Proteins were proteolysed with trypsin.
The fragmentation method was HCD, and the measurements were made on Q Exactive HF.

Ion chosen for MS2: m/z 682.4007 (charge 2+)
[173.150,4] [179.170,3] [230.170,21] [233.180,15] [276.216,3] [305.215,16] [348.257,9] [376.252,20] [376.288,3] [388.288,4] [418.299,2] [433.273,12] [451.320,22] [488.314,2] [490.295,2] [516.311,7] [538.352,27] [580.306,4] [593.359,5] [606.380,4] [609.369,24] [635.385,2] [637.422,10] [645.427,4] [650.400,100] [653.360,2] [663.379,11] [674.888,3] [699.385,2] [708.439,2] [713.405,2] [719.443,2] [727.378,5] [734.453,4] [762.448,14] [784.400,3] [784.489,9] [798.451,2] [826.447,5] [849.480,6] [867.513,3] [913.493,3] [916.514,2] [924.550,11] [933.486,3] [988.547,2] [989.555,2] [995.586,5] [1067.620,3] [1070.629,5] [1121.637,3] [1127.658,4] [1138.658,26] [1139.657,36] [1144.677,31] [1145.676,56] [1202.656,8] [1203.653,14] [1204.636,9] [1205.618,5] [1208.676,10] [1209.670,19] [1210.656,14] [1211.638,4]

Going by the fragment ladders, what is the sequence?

The precursor sits at m/z 682.4007 with charge 2+, so the neutral mass is 1362.787 Da.

Here is the y series, read from the C-terminus and starting from water plus a proton (19.018):
y1 451.320: +432.302 = K(+304.21)
y2 538.352: +87.032 = S
y3 637.422: +99.070 = V
y4 784.489: +147.067 = F
y6 988.547: +204.058 = perhaps G + M(+15.99) (order unknown)
Spacing between the final y ion and MH+: 375.25 = A with the terminal +304.21

b series, N-terminal end first, starting from the mass of a proton (1.007):
b1 376.252: +375.245 = A with the terminal +304.21
b2 433.273: +57.021 = G
b3 580.306: +147.033 = M(+15.99)
b4 727.378: +147.072 = F
b5 826.447: +99.069 = V
From the last b ion to the whole peptide (MH+, less water): 519.34 = perhaps K(+304.21) + S (order unknown)

Spectrum assigned to [+304.2071]-AGM[+15.9949]FVSK[+304.2071] (calc. 1362.783 Da).

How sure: 99%
What each peak is:
y1: 451.320
y2: 538.352
y3: 637.422
y4: 784.489
y6: 988.547
b1: 376.252
b2: 433.273
b3: 580.306
b4: 727.378
b5: 826.447
y6-CH4SO: 924.550
b3-CH4SO: 516.311
b4-CH4SO: 663.379
b5-CH4SO: 762.448
b6-CH4SO: 849.480
a1: 348.257
a4: 699.385
a5: 798.451
precursor-CH4SO^2+: 650.400
tag ion: 305.215
y6 isotope: 989.555